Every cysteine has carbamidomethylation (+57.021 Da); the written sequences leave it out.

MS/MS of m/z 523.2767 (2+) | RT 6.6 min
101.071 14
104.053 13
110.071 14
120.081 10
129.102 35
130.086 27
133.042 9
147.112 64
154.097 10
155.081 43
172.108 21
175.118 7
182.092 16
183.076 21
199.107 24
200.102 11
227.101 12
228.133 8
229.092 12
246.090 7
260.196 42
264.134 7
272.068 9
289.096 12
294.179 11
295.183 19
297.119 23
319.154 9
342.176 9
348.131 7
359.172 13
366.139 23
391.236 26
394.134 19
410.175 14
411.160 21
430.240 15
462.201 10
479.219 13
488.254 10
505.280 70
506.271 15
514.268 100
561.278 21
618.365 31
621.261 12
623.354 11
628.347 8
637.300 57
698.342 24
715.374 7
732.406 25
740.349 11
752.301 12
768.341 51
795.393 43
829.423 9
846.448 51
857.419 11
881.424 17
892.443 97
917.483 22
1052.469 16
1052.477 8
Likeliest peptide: QANNINMLK
Reliability: very high, 99%
Modified residues: none; Formula: C43H76N14O14S; Backbone bonds with an ion: 8 of 8; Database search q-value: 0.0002; Neutral mass: 1044.539 Da; Order not shown by the fragments: none
Ion assignments:
y1 +K: 147.112
y2 +L: 260.196
y3 +M: 391.236
y4 +N: 505.280
y5 +I: 618.365
y6 +N: 732.406
y7 +N: 846.448
y8 +A: 917.483
b2 +QA: 200.102
y1-H2O: 129.102
y1-NH3: 130.086
y4-NH3: 488.254
y6-NH3: 715.374
y7-NH3: 829.423
b2-H2O: 182.092
b2-NH3: 183.076
b3-NH3: 297.119
b4-H2O: 410.175
b4-NH3: 411.160
b6-H2O: 637.300
b7-H2O: 768.341
b8-H2O: 881.424
a1: 101.071
a2: 172.108
prec-H2O(2+): 514.268
NI internal: 228.133
NN internal: 229.092
NM internal: 246.090
NNI internal: 342.176
INM internal: 359.172
immonium M: 104.053

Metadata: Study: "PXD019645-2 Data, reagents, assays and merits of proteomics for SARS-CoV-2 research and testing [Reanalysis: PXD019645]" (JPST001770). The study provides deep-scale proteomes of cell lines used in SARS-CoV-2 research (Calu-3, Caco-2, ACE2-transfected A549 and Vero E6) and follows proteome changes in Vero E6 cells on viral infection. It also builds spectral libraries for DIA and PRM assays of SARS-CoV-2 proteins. Digestion was done with trypsin. The data come from Orbitrap Fusion Lumos.